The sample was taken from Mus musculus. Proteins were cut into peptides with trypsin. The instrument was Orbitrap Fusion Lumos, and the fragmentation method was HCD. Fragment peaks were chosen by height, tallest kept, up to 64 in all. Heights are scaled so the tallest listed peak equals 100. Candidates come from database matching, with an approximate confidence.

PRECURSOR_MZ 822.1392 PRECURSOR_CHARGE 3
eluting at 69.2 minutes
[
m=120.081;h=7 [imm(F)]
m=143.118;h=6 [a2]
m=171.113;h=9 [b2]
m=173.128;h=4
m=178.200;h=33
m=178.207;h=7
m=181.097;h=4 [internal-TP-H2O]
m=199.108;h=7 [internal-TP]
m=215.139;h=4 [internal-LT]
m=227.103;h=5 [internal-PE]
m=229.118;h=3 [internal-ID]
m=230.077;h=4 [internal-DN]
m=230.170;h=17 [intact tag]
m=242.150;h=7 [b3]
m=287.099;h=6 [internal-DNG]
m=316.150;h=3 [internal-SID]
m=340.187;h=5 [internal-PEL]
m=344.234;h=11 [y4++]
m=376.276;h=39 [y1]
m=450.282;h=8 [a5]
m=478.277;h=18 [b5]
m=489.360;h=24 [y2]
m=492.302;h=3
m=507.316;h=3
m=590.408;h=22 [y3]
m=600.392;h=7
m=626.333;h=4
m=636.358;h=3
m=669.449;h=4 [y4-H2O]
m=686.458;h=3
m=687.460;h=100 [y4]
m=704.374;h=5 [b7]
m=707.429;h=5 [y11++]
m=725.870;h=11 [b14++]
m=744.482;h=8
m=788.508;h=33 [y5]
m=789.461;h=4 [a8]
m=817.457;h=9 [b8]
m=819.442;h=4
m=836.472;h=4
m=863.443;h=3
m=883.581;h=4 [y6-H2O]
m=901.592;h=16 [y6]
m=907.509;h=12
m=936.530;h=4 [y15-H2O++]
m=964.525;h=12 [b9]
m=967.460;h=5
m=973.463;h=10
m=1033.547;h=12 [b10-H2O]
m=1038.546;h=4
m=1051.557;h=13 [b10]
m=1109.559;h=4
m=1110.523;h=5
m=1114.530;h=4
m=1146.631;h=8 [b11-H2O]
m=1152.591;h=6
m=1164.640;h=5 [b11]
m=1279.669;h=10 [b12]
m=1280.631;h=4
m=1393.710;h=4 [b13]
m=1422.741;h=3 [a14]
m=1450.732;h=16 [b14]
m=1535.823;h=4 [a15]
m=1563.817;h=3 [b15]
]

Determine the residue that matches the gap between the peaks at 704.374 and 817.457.
The peaks are 113.083 apart, matching leucine or isoleucine (L/I) with residue mass 113.084.

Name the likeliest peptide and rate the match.
GIAVHPELFSIDNGLLTPTLK(+229.16) (high)